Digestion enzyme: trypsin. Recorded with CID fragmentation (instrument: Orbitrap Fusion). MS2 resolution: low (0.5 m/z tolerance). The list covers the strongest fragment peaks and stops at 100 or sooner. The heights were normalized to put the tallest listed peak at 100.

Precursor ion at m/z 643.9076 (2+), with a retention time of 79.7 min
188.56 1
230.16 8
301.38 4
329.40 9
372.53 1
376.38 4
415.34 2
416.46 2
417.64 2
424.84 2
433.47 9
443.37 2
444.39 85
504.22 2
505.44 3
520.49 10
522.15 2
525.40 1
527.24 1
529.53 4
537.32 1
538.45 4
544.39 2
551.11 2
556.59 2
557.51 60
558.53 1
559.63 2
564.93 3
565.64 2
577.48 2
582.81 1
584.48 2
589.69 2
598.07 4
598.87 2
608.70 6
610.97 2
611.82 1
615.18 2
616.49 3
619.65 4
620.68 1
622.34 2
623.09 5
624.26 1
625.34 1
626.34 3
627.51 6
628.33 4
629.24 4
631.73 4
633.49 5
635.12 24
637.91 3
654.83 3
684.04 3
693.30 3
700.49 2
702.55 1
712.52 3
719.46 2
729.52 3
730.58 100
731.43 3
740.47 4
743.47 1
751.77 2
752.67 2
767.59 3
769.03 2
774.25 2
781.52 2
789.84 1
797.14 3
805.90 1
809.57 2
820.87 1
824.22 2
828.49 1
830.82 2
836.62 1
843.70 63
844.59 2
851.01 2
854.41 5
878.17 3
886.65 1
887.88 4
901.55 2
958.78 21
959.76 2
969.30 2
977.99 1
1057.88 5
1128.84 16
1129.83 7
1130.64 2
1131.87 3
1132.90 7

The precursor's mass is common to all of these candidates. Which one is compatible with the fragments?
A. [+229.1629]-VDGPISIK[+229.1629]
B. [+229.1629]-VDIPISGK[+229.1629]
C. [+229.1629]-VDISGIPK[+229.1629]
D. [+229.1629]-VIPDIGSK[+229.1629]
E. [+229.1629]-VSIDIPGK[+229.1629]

It is B, [+229.1629]-VDIPISGK[+229.1629].

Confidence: near certain
Fragment annotation: 376.38: y1, 433.47: y2, 520.49: y3, 633.49: y4, 730.58: y5, 843.70: y6, 958.78: y7, 329.40: b1, 444.39: b2, 557.51: b3, 767.59: b5, 616.49: y4-NH3, 712.52: y5-H2O, 301.38: a1, 529.53: a3, 635.12: prec-H2O++, 558.53: b3 isotope, 731.43: y5 isotope, 844.59: y6 isotope, 959.76: y7 isotope